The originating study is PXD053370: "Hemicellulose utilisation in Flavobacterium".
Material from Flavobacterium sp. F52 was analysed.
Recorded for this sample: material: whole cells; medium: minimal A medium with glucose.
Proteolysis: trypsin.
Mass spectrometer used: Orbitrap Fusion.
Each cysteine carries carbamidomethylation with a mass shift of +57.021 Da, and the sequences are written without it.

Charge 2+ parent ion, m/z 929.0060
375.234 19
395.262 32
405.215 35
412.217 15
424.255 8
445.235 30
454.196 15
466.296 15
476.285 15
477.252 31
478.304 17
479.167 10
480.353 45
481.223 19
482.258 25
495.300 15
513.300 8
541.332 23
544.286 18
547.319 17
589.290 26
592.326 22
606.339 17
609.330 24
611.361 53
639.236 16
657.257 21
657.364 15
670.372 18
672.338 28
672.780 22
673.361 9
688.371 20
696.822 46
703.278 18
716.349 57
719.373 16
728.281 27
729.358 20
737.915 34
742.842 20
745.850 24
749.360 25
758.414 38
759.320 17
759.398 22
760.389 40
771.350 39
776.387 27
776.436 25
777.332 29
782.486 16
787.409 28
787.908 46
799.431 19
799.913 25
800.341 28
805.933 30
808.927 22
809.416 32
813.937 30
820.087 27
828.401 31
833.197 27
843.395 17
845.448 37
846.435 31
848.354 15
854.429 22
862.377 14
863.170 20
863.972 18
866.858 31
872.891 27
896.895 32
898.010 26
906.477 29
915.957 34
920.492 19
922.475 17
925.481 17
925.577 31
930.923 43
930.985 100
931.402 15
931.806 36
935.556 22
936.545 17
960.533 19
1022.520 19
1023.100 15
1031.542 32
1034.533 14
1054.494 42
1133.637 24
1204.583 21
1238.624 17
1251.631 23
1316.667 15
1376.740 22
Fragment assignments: {"375.234": "y_3", "611.361": "y_5", "935.556": "y_8", "1316.667": "y_11", "541.332": "b_5", "922.475": "b_8", "799.431": "y_14-H2O²⁺", "799.913": "y_14-NH3²⁺", "920.492": "p-NH3²⁺"}
Candidate sequences:
- LQVSIFM[+15.9949]SPINVHVTR: 0.45
Neutral mass: 1855.997 Da